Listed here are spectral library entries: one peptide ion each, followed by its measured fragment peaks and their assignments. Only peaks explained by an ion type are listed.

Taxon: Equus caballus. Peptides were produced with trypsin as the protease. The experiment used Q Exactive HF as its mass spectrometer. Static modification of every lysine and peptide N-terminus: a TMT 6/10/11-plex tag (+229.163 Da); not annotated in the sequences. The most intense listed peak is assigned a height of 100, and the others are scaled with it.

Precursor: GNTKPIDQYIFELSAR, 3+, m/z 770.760
[
- (112.09 5) imm. R-17
- (120.08 16) imm. F
- (136.08 13) imm. Y
- (158.09 14) y1-17
- (175.12 45) y1
- (229.13 7) y2-17
- (230.17 99) intact tag
- (246.16 7) y2
- (277.12 7) int(FE)
- (287.19 8) b1
- (316.16 9) y3-17
- (326.17 5) int(PID)
- (333.19 8) y3
- (373.24 6) a2
- (390.20 5) int(IFE)
- (401.23 10) b2
- (430.27 50) b4(2+)
- (446.27 30) y4
- (474.29 8) a3
- (502.28 10) b3
- (535.34 10) b6(2+)
- (575.31 8) y5
- (592.85 100) b7(2+)
- (656.88 43) b8(2+)
- (722.38 21) y6
- (738.42 43) b9(2+)
- (765.09 11) precursor-17(3+)
- (794.96 27) b10(2+)
- (835.47 19) y7
- (859.54 9) b4
- (868.49 11) b11(2+)
- (933.01 11) b12(2+)
- (998.53 16) y8
- (1109.56 11) y9-17
- (1126.59 55) y9
- (1241.62 19) y10
- (1451.75 44) y12
]
Certainty: very strong, 99%

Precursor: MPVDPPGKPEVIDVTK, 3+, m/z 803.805
[
- (230.17 100) intact tag
- (312.16 9) int(PVD)
- (333.22 29) a1
- (361.21 59) b1
- (376.28 20) y1
- (477.32 11) y2
- (529.34 4) a3
- (557.33 6) b3
- (576.39 23) y3
- (609.39 17) int(PPGK)
- (640.87 8) b8(2+)
- (672.36 90) b4
- (691.42 11) y4
- (772.48 6) y10(2+)
- (821.00 17) y11(2+)
- (835.49 4) int(PPGKPE)
- (837.51 4) int(PGKPEV)
- (860.53 4) y12-18(2+)
- (869.53 83) y12(2+)
- (903.57 5) y6
- (1025.10 6) y15(2+)
- (1129.67 26) y8
]
Certainty: very strong, 99%